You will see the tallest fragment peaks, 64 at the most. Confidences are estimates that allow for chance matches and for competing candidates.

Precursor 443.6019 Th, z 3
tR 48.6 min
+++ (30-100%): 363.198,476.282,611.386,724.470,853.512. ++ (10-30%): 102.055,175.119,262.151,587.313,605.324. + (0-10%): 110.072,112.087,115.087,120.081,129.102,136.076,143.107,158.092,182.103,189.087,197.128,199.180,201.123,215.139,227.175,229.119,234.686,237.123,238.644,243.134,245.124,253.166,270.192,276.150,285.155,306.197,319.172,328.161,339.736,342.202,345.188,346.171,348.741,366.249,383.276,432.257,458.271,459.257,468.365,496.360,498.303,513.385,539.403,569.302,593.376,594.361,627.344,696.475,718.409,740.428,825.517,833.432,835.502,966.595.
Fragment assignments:
y1 +R 175.119
y2 +S 262.151
y3 +T 363.198
y3^2+ 182.103
y4 +L 476.282
y4^2+ 238.644
y5 +E 605.324
y6 +L 718.409
y7 +D 833.432
b2 +LR 270.192
b3 +L 383.276
b4 +L 496.360
b5 +D 611.386
b5^2+ 306.197
b6 +L 724.470
b7 +E 853.512
b8 +L 966.595
y1-17 158.092
y2-17 245.124
y3-18 345.188
y3-17 346.171
y4-18 458.271
y4-17 459.257
y5-18 587.313
b2-17 253.166
b3-17 366.249
b5-18 593.376
b5-17 594.361
b7-18 835.502
a4 468.365
a6 696.475
a7 825.517
int TS 189.087
int LT-18 197.128
int LL-28 199.180
int LD-28 201.123
int LT 215.139
int LL 227.175
int LD 229.119
int LE 243.134
int LLD 342.202
int RLLD 498.303
imm. E 102.055
imm. R-17 112.087
Best match: LRLLDLELTSR
Probability correct: 0.99
Other possibilities: none in contention
Mods: none; Formula: C58H105N17O18; Calculated mass: 1327.7823 Da; Error: +1.1 ppm; Neutral mass: 1327.784 Da; Order not shown by the fragments: L1-R2

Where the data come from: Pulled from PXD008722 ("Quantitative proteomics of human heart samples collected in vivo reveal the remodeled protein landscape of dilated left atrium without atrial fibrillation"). In terms of species, the sample is from Homo sapiens. Sample details: material: right atrium biopsy; clinical group: mitral valve regurgitation; fraction: 5. Proteolysis was carried out with trypsin. Spectra were recorded on Q Exactive using HCD fragmentation.